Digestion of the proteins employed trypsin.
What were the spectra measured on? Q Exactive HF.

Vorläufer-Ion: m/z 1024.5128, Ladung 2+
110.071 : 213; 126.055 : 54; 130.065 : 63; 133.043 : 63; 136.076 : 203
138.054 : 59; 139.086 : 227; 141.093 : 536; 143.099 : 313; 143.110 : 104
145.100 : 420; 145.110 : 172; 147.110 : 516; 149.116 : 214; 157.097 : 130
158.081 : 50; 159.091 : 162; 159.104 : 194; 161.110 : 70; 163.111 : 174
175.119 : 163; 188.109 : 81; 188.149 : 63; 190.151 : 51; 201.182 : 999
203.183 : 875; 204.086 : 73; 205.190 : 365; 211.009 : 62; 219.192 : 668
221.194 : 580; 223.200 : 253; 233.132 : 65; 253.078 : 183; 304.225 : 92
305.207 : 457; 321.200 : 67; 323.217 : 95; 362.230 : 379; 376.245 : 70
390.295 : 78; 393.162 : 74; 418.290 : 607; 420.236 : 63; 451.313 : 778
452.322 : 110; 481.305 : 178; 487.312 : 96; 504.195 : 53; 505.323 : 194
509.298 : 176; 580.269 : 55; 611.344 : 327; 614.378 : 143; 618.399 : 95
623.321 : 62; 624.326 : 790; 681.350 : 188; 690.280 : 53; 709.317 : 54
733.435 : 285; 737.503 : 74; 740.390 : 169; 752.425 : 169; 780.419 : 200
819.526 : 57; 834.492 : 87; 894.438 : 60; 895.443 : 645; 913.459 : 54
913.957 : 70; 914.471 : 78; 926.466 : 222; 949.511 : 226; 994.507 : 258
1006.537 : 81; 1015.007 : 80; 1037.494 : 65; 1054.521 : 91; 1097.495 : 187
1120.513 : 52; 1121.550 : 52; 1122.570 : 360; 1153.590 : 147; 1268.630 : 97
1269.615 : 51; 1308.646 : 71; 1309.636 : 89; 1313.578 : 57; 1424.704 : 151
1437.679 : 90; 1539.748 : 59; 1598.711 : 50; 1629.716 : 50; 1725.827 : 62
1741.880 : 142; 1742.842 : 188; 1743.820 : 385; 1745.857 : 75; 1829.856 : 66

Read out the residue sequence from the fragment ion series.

Precursor: m/z 1024.5128; charge: 2+; neutral mass: 2047.011 Da.

Beginning at water plus a proton (19.018), read the y ions from the C-terminus:
y1 451.313: +432.295 = K(+304.21)
y2 611.344: +160.031 = C(+57.02)
y3 740.390: +129.046 = E
y4 926.466: +186.076 = W
y5 1054.521: +128.055 = Q
y6 1153.590: +99.069 = V
y7 1268.630: +115.040 = D
y9 1424.704: +156.074 = possibly G + V (order not shown)
y10 1539.748: +115.044 = D
Spacing between the final y ion and MH+: 508.27 = possibly G + M(+15.99), after taking off the terminal +304.21 (order not shown)

b ladder as read from the N-terminus, with a proton (1.007) as the base:
b1 362.230: +361.223 = G with the terminal +304.21
b2 509.298: +147.068 = F
b3 624.326: +115.028 = D
b4 681.350: +57.024 = G
b5 780.419: +99.069 = V
b6 895.443: +115.024 = D
b7 994.507: +99.064 = V
b8 1122.570: +128.063 = Q
b9 1308.646: +186.076 = W
b10 1437.679: +129.033 = E
What remains between the final b ion and the whole peptide (MH+, less water)? 592.33 = possibly C(+57.02) + K(+304.21) (order not shown)

matched_peptide = (+304.21)-GFDGVDVQWEC(+57.02)K(+304.21); calculated_mass = 2047.029 Da.

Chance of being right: 90%
Peak annotations: immonium C(cam) (133.043); immonium W (159.091); b1 (362.230); y1 (451.313); a2 (481.305); b2 (509.298); y2 (611.344); b3 (624.326); b4 (681.350); y3 (740.390); a5 (752.425); b5 (780.419); b6 (895.443); y4 (926.466); b7 (994.507); y5-NH3 (1037.494); y5 (1054.521); b8 (1122.570); y6 (1153.590); y7 (1268.630); b9 (1308.646); y9 (1424.704); b10 (1437.679); y10 (1539.748)